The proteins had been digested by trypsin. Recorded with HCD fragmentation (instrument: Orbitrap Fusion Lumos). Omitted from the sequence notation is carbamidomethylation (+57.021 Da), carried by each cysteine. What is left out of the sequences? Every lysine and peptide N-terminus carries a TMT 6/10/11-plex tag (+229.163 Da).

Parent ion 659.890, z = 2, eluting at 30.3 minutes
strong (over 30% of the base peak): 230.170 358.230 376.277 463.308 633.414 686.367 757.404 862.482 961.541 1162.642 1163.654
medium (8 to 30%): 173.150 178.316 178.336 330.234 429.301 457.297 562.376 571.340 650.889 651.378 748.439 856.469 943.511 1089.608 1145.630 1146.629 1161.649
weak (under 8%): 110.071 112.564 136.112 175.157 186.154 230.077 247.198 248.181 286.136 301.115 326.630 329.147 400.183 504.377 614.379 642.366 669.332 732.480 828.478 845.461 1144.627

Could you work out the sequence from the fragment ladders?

The precursor ion at m/z 659.890 carries charge 2+, so its neutral mass is 1317.765 Da.

Series: y; read from: C-terminus; start: water plus a proton (19.018):
y1 376.277: +357.259 = K(+229.16)
y2 463.308: +87.031 = S
y3 562.376: +99.068 = V
y4 633.414: +71.038 = A
y5 748.439: +115.025 = D
y6 862.482: +114.043 = N
Between the last y ion and the whole peptide (MH+): 456.29 = tentatively A + R, or L/I + N, or Q + V, after taking off the terminal +229.16, order unknown

b ladder, starting at 1.007 for a proton, read from the N-terminus:
b1 358.230: +357.223 = Q with the terminal +229.16
b2 457.297: +99.067 = V
b3 571.340: +114.043 = N
b4 686.367: +115.027 = D
b5 757.404: +71.037 = A
b6 856.469: +99.065 = V
b7 943.511: +87.042 = S
Interval from the last b ion to the full peptide (MH+ less H2O): 357.25 = K(+229.16)

The peptide in the match is QVNDAVSK, at 1317.766 Da by calculation.

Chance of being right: 99%
Peak assignments:
intact tag	230.170
b4	686.367
b1	358.230
y4	633.414
y2	463.308
b5	757.404
y6	862.482
y1	376.277
parent-NH3(2+)	651.378
b6	856.469
b2	457.297
a1	330.234
y5	748.439
y3	562.376
a2	429.301
b7	943.511
parent-H2O(2+)	650.889
b3	571.340
a6	828.478
internal VNDA	400.183
internal NDA	301.115
internal VND	329.147
internal ND	230.077
y6-NH3	845.461